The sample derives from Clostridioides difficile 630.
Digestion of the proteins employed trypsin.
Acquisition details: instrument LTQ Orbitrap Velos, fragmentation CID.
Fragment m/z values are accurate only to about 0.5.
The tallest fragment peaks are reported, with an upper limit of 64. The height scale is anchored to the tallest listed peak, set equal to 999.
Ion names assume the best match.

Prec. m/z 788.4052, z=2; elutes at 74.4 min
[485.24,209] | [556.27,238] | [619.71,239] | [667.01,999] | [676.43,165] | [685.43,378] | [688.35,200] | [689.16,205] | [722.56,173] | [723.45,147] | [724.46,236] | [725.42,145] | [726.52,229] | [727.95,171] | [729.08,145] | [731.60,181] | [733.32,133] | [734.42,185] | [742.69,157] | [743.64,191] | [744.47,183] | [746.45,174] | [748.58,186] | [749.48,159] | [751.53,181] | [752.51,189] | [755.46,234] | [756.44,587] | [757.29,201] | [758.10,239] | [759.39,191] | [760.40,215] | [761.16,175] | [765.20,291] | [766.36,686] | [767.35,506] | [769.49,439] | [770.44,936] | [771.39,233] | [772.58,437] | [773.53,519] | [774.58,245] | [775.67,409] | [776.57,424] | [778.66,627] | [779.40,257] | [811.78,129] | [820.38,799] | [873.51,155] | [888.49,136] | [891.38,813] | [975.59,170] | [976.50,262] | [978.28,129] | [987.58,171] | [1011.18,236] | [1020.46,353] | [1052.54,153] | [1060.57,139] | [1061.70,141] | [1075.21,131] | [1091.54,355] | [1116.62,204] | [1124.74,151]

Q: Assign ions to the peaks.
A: 820.38 = y7, 891.38 = y8 +A, 1020.46 = y9 +E, 1091.54 = y10 +A, 676.43 = y12^2 +IF, 485.24 = b4, 556.27 = b5 +A, 685.43 = b6 +E, 756.44 = b7 +A, 1052.54 = b10 +PQA, 779.40 = parent-H2O^2, 757.29 = b7+i

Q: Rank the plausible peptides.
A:
1. (-17.03)-QIIFAEAPQAETFK | 0.99

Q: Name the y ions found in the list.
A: y7, y8, y9, y10 and y12.

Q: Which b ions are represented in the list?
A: b4, b5, b6, b7 and b10.